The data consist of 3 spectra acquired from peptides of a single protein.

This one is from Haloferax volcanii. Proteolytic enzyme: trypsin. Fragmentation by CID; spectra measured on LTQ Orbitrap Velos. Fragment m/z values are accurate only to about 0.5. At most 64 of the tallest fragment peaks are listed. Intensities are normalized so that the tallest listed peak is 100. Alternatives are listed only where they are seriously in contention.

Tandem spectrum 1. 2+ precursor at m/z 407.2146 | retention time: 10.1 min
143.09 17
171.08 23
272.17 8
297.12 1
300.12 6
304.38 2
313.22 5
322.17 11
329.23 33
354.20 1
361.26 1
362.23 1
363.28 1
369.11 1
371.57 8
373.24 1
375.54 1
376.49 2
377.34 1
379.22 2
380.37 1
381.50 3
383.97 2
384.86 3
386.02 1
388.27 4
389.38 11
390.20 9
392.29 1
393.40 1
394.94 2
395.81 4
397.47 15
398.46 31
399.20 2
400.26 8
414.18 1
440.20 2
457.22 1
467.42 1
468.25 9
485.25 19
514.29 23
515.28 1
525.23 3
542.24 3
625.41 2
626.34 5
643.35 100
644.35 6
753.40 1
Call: AVENAGPR 99%
Peaks accounted for: 643.35 y6, 329.23 y3, 398.46 p-H2O++, 171.08 b2, 514.29 y5, 485.25 b5, 143.09 a2, 322.17 y6++, 468.25 b5-NH3, 400.26 y4, 644.35 y6 13C, 300.12 b3, 313.22 y6-H2O++, 626.34 y6-NH3, 542.24 b6, 525.23 b6-NH3, 625.41 y6-H2O, 515.28 y5 13C

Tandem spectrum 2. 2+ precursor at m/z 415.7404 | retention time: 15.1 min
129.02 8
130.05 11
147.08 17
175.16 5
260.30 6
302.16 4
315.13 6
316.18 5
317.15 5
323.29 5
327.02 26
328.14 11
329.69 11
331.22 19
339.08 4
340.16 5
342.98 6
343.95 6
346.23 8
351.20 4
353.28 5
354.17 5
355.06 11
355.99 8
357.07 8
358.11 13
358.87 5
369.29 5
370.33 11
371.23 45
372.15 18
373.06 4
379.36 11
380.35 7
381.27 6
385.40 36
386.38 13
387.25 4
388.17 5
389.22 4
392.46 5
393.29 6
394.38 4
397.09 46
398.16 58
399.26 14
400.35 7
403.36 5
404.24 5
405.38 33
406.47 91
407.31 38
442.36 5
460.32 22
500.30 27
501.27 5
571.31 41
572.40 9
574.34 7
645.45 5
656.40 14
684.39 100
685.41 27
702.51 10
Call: RVDEALK 98%
Peaks accounted for: 684.39 b6, 406.47 p-H2O++, 371.23 b3, 571.31 b5, 500.30 b4, 685.41 b6 13C, 460.32 y4, 331.22 y3, 147.08 y1, 656.40 y6-H2O or a6, 130.05 y1-NH3, 572.40 b5 13C, 260.30 y2, 442.36 y4-H2O, 353.28 b3-H2O, 501.27 b4 13C

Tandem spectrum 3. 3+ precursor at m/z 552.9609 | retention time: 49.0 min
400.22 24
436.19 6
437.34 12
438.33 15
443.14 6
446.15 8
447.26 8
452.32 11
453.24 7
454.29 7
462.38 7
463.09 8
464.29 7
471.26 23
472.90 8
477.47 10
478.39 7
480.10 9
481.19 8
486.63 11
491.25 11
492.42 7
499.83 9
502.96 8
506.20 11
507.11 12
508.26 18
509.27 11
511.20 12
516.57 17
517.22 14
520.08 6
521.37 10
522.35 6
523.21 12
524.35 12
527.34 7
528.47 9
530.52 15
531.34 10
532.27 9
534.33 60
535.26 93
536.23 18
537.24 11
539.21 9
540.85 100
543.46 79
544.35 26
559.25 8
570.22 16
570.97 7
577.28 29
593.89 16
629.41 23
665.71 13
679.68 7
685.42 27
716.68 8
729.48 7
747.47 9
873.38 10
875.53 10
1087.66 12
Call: YGGISVPQAVDVAPQR 99%
Peaks accounted for: 540.85 y10++, 535.26 b11-H2O++, 577.28 b6, 685.42 y6, 400.22 y3, 471.26 y4, 629.41 b13++, 570.22 y5, 593.89 b12++, 437.34 b9++, 1087.66 b11, 873.38 b9, 747.47 y15++, 559.25 b6-H2O

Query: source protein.
Small ribosomal subunit protein uS7 (rps7, A0A8T5C136).

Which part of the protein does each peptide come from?
AVENAGPR (115-122), YGGISVPQAVDVAPQR (130-145), RVDEALK (146-152).

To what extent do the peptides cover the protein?
Coverage: 31 of 204 residues, 15%.